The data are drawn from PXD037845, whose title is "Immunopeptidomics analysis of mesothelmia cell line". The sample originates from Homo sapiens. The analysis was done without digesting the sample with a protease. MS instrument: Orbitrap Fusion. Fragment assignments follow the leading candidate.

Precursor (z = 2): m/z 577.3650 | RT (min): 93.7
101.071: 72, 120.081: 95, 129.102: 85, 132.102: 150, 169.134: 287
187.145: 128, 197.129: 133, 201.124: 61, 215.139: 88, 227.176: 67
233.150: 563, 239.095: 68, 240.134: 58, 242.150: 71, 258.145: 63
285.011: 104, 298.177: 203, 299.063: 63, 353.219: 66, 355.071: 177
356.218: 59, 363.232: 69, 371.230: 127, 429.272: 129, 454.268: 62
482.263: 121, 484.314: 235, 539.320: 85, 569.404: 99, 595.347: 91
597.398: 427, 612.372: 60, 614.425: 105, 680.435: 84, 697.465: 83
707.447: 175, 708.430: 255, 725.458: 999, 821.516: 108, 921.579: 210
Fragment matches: y1 at 132.102, y2 at 233.150, y4 at 429.272, b2 at 258.145, b3 at 371.230, b4 at 484.314, b5 at 597.398, b6 at 725.458, b6^2+ at 363.232, b8 at 921.579, y2-H2O at 215.139, y5-H2O at 539.320, b2-H2O at 240.134, b3-H2O at 353.219, b6-H2O at 707.447, b6-NH3 at 708.430, a5 at 569.404, a6 at 697.465, internal PV-CO at 169.134, internal PV at 197.129, internal VT at 201.124, internal LL at 227.176, internal LQ at 242.150, internal PVT at 298.177, internal ELL at 356.218, immonium Q at 101.071
Best candidate: KELLLQPVTI 99%
Modifications: none; Theoretical neutral mass: 1152.7118 Da; Backbone bonds with an ion: 7 of 9; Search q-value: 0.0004; Protein match: Actin-related protein 2/3 complex subunit 4 (ARPC4, P59998); Protein's organism: Homo sapiens; Observed mass: 1152.715 Da; Residues the ladder does not order: K1-E2, P7-V8